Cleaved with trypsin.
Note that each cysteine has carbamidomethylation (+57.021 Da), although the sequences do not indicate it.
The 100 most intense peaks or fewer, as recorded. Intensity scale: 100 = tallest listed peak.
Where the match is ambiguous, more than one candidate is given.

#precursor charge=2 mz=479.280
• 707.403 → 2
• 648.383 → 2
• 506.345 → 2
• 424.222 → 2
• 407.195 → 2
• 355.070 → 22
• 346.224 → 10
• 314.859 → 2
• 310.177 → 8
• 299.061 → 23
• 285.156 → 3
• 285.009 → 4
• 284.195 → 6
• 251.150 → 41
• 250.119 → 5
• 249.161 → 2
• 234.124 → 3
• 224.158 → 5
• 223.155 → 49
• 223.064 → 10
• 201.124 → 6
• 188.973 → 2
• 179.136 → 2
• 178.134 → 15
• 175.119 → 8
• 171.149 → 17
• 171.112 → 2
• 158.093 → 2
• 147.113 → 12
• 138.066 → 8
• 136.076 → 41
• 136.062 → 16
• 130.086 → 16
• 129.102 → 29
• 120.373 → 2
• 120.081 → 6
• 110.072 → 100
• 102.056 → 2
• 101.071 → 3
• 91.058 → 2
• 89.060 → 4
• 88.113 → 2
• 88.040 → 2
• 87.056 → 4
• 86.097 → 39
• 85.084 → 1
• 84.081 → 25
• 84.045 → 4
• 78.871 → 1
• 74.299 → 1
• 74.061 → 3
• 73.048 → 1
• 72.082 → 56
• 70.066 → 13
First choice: HLLGLNYK
ID confidence: 0.95
PTMs: none
Observed mass: 956.545 Da
Ion assignments: 84.081 (Imm-K-NH3), 85.084 (Imm-K-NH3 iso1), 86.097 (Imm-L/I), 87.056 (Imm-N), 110.072 (Imm-H), 129.102 (y1-H2O), 130.086 (y1-NH3), 136.076 (Imm-Y), 147.113 (y1), 171.112 (internal LG), 223.155 (a2), 224.158 (a2 iso1), 251.150 (b2), 284.195 (internal LLG), 285.156 (internal GLN), 310.177 (y2), 346.224 (b3-H2O), 407.195 (y3-NH3), 424.222 (y3), 648.383 (b6), 707.403 (y6)